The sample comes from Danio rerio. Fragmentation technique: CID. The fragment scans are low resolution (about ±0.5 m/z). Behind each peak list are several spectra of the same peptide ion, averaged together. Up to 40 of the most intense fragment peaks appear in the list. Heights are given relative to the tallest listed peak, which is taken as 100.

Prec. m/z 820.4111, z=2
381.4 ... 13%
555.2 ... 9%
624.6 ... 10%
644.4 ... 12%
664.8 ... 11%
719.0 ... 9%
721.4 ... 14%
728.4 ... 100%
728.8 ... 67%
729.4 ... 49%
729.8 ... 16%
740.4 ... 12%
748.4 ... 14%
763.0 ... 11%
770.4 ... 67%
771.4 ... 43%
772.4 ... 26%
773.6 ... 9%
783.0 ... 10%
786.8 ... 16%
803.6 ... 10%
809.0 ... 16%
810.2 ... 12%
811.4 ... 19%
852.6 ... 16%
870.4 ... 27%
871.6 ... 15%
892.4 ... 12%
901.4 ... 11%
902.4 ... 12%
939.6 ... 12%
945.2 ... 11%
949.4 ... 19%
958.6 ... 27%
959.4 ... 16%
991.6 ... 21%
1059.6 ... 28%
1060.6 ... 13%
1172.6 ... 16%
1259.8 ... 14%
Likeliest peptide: ALPADITGMPEYPHK
ID confidence: 99%
Mods: none
Calculated mass: 1638.8076 Da
Bonds covered: 8 of 14
Fragment assignments:
  381.4 y3
  770.4 y6
  901.4 y7
  958.6 y8
  1059.6 y9
  1172.6 y10
  644.4 y11++
  728.4 y13++
  870.4 b9
  1259.8 b12
  721.4 b8-H2O
  852.6 b9-H2O
  811.4 prec-H2O++
  771.4 y6 isotope
  871.6 b9 isotope
  959.4 y8 isotope
  1060.6 y9 isotope